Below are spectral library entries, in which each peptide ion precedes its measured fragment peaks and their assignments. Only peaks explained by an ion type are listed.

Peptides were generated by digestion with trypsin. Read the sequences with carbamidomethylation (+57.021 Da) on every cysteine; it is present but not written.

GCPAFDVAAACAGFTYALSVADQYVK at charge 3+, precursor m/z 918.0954
218.060 241 b2+
232.076 118 internal-AC
237.123 152 internal-TY-CO
244.095 202 internal-DQ
246.183 62 y2+
265.118 69 internal-TY
289.096 80 internal-CAG
315.129 159 internal-ADQ
316.165 156 internal-PAF
336.155 61 internal-TYA
407.157 138 internal-DQY
409.245 238 y3+
431.194 999 internal-PAFD
478.195 143 internal-ADQY
483.224 87 internal-FTYA
506.227 58 internal-DQYV
520.278 106 y4-NH3+
530.260 248 internal-PAFDV
537.303 313 y4+
652.331 475 y5+
723.368 752 y6+
818.354 130 b8+
822.436 294 y7+
889.381 68 b9+
909.470 937 y8+
1022.556 495 y9+
1093.585 384 y10+
1256.640 101 y11+
1357.711 99 y12+
P(correct): 99%

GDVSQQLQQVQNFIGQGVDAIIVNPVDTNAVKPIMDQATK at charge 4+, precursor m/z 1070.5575
300.155 167 internal-DAI
311.170 77 internal-VNP
312.155 91 internal-PVD
344.156 96 internal-SQQ
447.257 96 y4+
562.285 74 y5+
598.285 111 internal-PVDTNA
615.272 91 b6+
693.327 140 y6+
711.328 125 b7-NH3+
728.349 304 b7+
856.419 152 b8+
885.444 85 y8-H2O+
903.460 923 y8+
984.476 118 b9+
1031.557 360 y9+
1083.553 90 b10+
1084.092 76 y20++
1130.636 87 y10+
1315.706 128 y12+
1416.750 284 y13+
1472.714 79 b13+
1531.791 192 y14+
1727.901 999 y16+
1841.944 283 y17+
1941.014 354 y18+
2054.101 268 y19+
2353.242 146 y22+
P(correct): 99%

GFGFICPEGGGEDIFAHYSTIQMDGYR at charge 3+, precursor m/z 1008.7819
262.119 455 b3+
381.192 394 a4+
387.134 102 internal-CPE
395.205 982 y3+
409.187 221 b4+
510.227 73 y4+
527.212 76 internal-PEGGGE
769.330 148 y6+
983.459 112 y8+
1070.490 669 y9+
1172.004 77 y21++
1233.559 999 y10+
1252.041 110 y22++
1370.611 577 y11+
1441.659 595 y12+
1588.718 602 y13+
2116.944 233 y19+
P(correct): 99%